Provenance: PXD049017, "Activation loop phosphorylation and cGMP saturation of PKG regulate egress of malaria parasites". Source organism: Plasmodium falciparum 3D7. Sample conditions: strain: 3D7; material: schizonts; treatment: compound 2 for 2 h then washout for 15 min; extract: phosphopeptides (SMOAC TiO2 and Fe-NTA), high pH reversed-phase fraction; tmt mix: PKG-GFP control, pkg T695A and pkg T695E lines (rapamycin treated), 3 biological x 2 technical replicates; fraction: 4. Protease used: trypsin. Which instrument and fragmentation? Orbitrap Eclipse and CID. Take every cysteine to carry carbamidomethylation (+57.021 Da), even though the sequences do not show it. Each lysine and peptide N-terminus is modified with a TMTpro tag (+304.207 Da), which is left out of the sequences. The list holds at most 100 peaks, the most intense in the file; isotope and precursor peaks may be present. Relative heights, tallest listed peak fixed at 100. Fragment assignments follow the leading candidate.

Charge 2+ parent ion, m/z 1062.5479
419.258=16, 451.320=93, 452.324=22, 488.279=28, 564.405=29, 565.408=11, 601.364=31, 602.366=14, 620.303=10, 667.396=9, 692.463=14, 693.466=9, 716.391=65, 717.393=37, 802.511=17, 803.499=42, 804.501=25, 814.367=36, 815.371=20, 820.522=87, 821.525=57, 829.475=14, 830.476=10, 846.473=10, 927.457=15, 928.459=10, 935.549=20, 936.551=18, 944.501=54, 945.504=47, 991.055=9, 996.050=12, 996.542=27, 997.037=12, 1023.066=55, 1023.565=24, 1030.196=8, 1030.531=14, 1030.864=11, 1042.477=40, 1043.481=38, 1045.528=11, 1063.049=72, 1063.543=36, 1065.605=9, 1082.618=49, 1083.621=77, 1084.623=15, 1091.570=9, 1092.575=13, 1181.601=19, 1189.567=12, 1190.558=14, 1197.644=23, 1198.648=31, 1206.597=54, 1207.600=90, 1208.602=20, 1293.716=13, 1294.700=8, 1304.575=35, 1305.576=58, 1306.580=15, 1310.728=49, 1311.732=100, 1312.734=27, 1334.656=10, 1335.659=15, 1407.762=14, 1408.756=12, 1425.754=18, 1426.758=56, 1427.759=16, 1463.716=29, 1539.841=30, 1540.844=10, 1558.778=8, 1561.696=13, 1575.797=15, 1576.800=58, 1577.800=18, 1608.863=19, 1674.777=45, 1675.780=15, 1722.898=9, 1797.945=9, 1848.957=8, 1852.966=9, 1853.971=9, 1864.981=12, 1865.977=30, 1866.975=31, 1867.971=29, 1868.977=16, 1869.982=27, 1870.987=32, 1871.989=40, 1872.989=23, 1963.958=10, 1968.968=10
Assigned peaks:
451.320: y1
820.522: y4
716.391: b4-H3PO4
821.525: y4 13C
944.501: b6-H3PO4
1206.597: b8-H3PO4
1082.618: y6
1310.728: y8
945.504: b6-H3PO4 13C
803.499: y4-NH3
1042.477: b6
1043.481: b6 13C
717.393: b4-H3PO4 13C
814.367: b4
1304.575: b8
1198.648: y7 13C
601.364: b3-H3PO4
564.405: y2
488.279: b2-H3PO4
804.501: y4-NH3 13C
1197.644: y7
452.324: y1 13C
815.371: b4 13C
935.549: y5
1425.754: y9
936.551: y5 13C
802.511: y4-H2O
419.258: b1
927.457: b5
1575.797: b11-H3PO4
1335.659: b9-H3PO4 13C
602.366: b3-H3PO4 13C
692.463: y3
829.475: b5-H3PO4
565.408: y2 13C
830.476: b5-H3PO4 13C
928.459: b5 13C
1334.656: b9-H3PO4
693.466: y3 13C
1091.570: b7-H3PO4
Interpretation: NS[+79.9663]IDLDFDQQIK (confidence 99%)
Formula: C78[13C]14H149N18[15N]4O32P
Monoisotopic mass: 2123.0797 Da
Error: +0.7 ppm
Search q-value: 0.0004
Taxon: Plasmodium falciparum
Neutral mass: 2123.081 Da